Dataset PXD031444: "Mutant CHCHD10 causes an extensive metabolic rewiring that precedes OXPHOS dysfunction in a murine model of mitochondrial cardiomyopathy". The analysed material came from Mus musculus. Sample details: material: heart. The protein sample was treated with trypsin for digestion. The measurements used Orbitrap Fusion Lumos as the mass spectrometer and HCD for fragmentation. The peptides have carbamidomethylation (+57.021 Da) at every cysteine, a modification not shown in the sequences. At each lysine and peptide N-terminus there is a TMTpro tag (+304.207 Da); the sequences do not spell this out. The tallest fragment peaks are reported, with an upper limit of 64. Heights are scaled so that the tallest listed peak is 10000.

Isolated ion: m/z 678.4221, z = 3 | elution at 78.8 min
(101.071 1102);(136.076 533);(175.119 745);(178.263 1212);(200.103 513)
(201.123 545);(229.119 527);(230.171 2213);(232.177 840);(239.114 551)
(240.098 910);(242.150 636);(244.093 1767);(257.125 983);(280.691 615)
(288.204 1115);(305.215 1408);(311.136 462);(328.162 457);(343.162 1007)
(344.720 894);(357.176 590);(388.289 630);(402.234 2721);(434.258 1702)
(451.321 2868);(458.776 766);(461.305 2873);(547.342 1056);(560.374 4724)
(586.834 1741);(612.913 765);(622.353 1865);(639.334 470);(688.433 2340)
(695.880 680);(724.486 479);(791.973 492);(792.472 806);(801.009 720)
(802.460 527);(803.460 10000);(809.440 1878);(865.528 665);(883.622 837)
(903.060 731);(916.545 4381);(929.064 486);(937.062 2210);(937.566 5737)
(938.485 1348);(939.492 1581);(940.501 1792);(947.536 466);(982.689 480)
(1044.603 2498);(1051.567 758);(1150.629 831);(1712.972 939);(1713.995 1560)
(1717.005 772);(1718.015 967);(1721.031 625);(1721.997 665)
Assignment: ELFDELVKK
Reliability: 0.90
PTMs: only the fixed ones
Elemental formula: C76[13C]21H160N14[15N]6O25
Matched intensity: 21%
Backbone bonds with an ion: 7 of 8
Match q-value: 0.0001
Protein's organism: Mus musculus
Precursor neutral mass: 2032.244 Da
Peak identities: y1 (451.321), y2 (883.622), y3 (982.689), y5(2+) (612.913), b1 (434.258), b2 (547.342), b4 (809.440), b5 (938.485), b6 (1051.567), b7 (1150.629), b8(2+) (791.973), cleaved tag (305.215), b8(2+) isotope (792.472), b5 isotope (939.492), b5 2nd isotope (940.501)